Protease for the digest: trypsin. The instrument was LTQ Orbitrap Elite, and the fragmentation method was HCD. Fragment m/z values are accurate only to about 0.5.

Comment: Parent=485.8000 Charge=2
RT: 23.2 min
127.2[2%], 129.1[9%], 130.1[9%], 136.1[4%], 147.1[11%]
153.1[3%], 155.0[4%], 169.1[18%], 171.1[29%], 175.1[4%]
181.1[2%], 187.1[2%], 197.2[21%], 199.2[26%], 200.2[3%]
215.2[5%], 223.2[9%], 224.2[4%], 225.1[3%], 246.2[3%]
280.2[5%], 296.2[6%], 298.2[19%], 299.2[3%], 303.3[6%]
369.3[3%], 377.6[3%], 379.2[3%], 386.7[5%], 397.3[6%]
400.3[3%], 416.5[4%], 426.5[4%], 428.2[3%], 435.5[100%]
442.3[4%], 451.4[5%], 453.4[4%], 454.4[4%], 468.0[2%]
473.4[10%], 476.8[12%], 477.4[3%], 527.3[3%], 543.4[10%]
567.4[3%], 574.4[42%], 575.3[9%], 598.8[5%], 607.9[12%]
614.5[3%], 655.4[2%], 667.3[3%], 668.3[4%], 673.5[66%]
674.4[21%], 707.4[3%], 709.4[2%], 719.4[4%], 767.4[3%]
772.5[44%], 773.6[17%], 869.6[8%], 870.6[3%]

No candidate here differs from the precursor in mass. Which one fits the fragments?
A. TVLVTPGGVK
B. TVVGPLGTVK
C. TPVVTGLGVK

(C)
Matched b and y ion counts: 6 for A, 7 for B and 15 for C.

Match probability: 0.99
Fragment matches:
y9++ 435.5
y7+ 673.5
y8+ 772.5
y6+ 574.4
a2+ 171.1
b2+ 199.2
y7+ iso1 674.4
b3+ 298.2
y8+ iso1 773.6
precursor-H2O++ 476.8
y1+ 147.1
y5+ 473.4
y6+ iso1 575.3
y1-NH3+ 130.1
y1-H2O+ 129.1
y9+ 869.6
y3+ 303.3
b4+ 397.3
b3-H2O+ 280.2
y4+ 416.5
b7+ 668.3
y9+ iso1 870.6
a4+ 369.3
b4-H2O+ 379.2
y2+ 246.2
b8-H2O+ 707.4
b2-H2O+ 181.1
y7-H2O+ 655.4